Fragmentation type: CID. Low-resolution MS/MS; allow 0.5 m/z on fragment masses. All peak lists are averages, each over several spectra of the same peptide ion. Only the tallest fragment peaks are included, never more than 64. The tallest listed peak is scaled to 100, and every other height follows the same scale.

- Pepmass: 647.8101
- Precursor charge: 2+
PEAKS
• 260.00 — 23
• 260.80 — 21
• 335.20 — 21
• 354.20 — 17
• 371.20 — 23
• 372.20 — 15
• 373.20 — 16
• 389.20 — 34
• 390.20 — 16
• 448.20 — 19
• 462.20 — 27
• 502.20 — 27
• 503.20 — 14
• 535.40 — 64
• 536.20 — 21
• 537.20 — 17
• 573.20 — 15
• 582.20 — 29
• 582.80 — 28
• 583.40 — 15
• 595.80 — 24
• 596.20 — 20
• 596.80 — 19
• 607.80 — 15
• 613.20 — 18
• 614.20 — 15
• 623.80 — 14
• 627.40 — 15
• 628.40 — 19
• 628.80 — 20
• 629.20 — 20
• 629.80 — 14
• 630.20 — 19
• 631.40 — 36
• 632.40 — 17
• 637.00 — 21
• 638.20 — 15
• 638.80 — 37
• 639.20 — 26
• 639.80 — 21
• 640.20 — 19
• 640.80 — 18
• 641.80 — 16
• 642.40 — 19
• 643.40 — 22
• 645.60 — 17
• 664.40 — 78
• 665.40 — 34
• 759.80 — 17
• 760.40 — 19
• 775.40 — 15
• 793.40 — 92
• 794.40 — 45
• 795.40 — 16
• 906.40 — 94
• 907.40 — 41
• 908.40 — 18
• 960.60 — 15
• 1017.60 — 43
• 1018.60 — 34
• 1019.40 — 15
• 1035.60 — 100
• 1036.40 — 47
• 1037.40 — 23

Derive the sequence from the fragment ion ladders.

The 2+ precursor ion, m/z 647.8101, has neutral mass 1293.606 Da.

y ladder as read from the C-terminus, with water plus a proton (19.018) as the base:
y? 335.20: +316.18 = a gap, not read here
y? 448.20: +113.00 = L/I
y? 535.40: +87.20 = S
y? 664.40: +129.00 = E
y? 793.40: +129.00 = E
y? 906.40: +113.00 = L/I
y? 1035.60: +129.20 = E
From the last y ion to the whole peptide (MH+): 259.01 = tentatively C + R, or K/Q + M, order unknown

Stepping through the b ions from the N-terminus, beginning from a proton (1.007):
b2 260.00: +258.99 = tentatively C + R, or K/Q + M, order unknown
b3 389.20: +129.20 = E
b4 502.20: +113.00 = L/I
b5 631.40: +129.20 = E
b6 760.40: +129.00 = E
b8 960.60: +200.20 = tentatively A + E, or C + P, or L/I + S, or T + V, order unknown
Going from the last b ion to the whole peptide (MH+ minus water): 316.00 = a gap, not read here

What the steps support is <gap 258.99>ELEESL<gap 316.18>; they leave the rest open. I and L are not distinguished.

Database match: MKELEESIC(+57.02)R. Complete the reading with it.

MK accounts for the 258.99 gap (calc. 259.135).
C(+57.02)R accounts for the 316.18 gap (calc. 316.132).
The peptide's calculated mass is 1293.606 Da.

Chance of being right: 99%
What each peak is:
260.00 b(2)
335.20 y(2)
371.20 b(3)-H2O
389.20 b(3)
448.20 y(3)
502.20 b(4)
535.40 y(4)
631.40 b(5)
632.40 b(5) 13C
638.80 prec-H2O++
664.40 y(5)
665.40 y(5) 13C
760.40 b(6)
775.40 y(6)-H2O
793.40 y(6)
794.40 y(6) 13C
906.40 y(7)
907.40 y(7) 13C
960.60 b(8)
1035.60 y(8)
1036.40 y(8) 13C